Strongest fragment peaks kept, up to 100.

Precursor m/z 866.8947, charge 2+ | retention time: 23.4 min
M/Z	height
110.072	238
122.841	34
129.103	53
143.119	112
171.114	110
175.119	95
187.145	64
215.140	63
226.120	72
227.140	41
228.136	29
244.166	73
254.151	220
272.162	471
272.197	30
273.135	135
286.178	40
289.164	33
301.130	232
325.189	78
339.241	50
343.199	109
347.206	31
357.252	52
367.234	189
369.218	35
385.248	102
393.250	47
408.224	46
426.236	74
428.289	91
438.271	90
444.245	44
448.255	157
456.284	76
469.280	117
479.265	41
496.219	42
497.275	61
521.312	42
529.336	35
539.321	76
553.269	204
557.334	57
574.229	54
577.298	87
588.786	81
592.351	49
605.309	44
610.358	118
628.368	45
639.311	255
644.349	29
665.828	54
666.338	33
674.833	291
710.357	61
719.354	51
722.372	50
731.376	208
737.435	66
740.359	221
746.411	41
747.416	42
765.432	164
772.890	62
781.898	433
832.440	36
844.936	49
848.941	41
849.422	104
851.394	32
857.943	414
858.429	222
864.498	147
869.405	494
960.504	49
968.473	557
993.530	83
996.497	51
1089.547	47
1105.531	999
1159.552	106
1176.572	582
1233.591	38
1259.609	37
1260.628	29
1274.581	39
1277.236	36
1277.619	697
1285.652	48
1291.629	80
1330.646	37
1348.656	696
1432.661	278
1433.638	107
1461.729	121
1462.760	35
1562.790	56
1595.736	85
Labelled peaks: H immonium (110.072), y1 (175.119), a2 (273.135), y3 (289.164), b2 (301.130), b5 (574.229), y7 (746.411), y9 (996.497), y10 (1159.552), y11 (1274.581), y13 (1432.661), y14 (1595.736)
First choice: HYGTDYSYQVMVGGR 0.90
Elemental formula: C76H109N21O24S
Monoisotopic mass: 1731.7675 Da
Precursor mass error: +4.2 ppm
Matched intensity: 11%
Bond coverage: 8 of 14
Protein: PilZ domain-containing protein (DVU_0572, Q72EK6)
Observed mass: 1731.775 Da
Likely interfering peptide: GITIATAHVEYETATR, charge 2, m/z 866.95; its peaks: b2 (171.114), b3 (272.162), y3 (347.206), b4 (385.248), y4 (448.255), b5 (456.284), b6 (557.334), y5 (577.298), b7 (628.368), y6 (740.359), b8 (765.432), b9 (864.498), y7 (869.405), y8 (968.473), y9 (1105.531), y10 (1176.572), y11 (1277.619), b12 (1285.652), y12 (1348.656), y14 (1562.790)

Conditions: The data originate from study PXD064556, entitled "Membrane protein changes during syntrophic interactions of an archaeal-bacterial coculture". Organisms in this study: Nitratidesulfovibrio vulgaris str. Hildenborough and Methanococcus maripaludis S2. Sample conditions: material: whole cells; medium: CCMA medium, anaerobic, 37 °C; time: stationary phase. enzyme=trypsin. Setup: Orbitrap Exploris 480, HCD.